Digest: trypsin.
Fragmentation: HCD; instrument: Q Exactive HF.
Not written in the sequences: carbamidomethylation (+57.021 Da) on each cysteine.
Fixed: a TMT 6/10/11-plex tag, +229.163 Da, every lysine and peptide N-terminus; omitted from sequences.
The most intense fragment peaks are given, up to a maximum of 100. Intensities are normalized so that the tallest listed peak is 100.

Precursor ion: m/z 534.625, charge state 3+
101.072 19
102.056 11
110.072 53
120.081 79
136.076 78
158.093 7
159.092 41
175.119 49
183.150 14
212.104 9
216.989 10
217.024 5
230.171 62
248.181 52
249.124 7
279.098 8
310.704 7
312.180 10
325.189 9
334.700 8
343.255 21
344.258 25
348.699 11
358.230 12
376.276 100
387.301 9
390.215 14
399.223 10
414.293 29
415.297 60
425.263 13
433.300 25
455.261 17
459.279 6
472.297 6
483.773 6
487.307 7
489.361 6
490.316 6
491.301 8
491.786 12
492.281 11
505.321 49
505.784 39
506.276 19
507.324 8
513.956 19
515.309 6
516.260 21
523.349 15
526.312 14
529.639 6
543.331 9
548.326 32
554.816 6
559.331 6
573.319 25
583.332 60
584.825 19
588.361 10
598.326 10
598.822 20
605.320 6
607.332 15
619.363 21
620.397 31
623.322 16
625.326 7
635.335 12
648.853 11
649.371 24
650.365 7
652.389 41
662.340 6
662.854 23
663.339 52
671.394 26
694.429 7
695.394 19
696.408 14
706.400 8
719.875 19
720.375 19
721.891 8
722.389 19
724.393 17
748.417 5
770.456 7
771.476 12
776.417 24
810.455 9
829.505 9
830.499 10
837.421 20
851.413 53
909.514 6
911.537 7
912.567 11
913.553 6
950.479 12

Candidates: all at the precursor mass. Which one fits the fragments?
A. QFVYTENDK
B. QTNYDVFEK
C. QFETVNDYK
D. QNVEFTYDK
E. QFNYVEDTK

B
Matched b and y ion counts: 3 for A, 8 for B, 2 for C, 4 for D and 2 for E.

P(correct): 99%
Fragment matches: 376.276 -> y1, 120.081 -> immonium F, 136.076 -> immonium Y, 230.171 -> whole tag, 851.413 -> b5, 505.321 -> y2, 652.389 -> y3, 573.319 -> b3, 506.276 -> y6-H2O^2, 101.072 -> immonium Q, 358.230 -> b1, 950.479 -> b6, 102.056 -> immonium E, 487.307 -> y2-H2O, 459.279 -> b2